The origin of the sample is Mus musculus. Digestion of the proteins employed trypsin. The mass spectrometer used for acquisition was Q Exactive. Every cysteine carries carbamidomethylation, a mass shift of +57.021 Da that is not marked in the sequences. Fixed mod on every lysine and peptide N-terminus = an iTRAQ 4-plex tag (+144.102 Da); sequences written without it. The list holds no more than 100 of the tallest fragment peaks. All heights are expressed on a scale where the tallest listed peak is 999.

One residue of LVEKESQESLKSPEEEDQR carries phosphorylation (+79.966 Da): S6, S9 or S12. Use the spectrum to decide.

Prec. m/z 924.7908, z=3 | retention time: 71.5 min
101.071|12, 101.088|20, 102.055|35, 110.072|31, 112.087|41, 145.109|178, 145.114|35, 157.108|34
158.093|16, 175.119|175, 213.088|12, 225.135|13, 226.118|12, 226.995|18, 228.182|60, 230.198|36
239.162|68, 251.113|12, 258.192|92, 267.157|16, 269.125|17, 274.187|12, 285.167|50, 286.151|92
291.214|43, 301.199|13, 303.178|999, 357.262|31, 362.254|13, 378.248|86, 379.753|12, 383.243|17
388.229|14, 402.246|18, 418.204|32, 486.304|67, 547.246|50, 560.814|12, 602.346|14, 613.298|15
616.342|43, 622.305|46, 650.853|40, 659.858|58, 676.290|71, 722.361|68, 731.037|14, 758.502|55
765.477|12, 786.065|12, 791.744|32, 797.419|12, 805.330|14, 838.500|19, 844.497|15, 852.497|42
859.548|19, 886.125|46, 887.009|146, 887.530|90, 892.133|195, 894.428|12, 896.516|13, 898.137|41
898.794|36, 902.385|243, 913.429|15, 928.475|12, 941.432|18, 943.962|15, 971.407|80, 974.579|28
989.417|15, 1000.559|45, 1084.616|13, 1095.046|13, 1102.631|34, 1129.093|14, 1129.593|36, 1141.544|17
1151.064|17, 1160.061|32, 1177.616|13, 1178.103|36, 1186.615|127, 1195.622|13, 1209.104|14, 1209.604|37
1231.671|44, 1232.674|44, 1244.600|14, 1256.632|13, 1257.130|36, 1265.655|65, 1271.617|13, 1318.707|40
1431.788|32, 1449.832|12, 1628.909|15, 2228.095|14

For b9++ at 659.858, b11++ at 852.497 and b9 at 1318.707, S12 gives a match and placement on S9 gives none. The assignment to S12 agrees with b8++ at 616.342, b9++ at 659.858 and b8 at 1231.671, while the assignment to S6 does not. The peptide is LVEKESQESLKS[+79.9663]PEEEDQR; the site is S12.

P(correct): 99%
Matched peaks: 303.178 y2 | 902.385 y7 | 892.133 prec-H3PO4+++ | 145.109 whole tag | 175.119 y1 | 887.009 b12-H3PO4++ | 1186.615 b17-H3PO4++ | 286.151 y2-NH3 | 258.192 b1 | 971.407 y8-H3PO4 | 676.290 y5 | 722.361 y11-H3PO4++ | 486.304 b3 | 659.858 b9++ | 758.502 b4 | 547.246 y4 | 285.167 y2-H2O | 622.305 y9-H3PO4++ | 1232.674 b8 13C | 1231.671 b8 | 616.342 b8++ | 852.497 b11++ | 112.087 imm. R-NH3 | 650.853 b9-H2O++ | 1318.707 b9 | 1209.604 y18-H3PO4++ 13C | 230.198 a1 | 102.055 imm. E | 157.108 y1-H2O | 1102.631 b7 | 1431.788 b10 | 418.204 y3 | 357.262 b2 | 974.579 b6 | 402.246 internal EK | 158.093 y1-NH3 | 1209.104 y18-H3PO4++ | 1129.093 b16-H3PO4++ | 805.330 y6 | 1095.046 y16-H3PO4++ | 1084.616 b7-H2O | 101.071 imm. Q | 379.753 b4++ | 894.428 y14-H3PO4++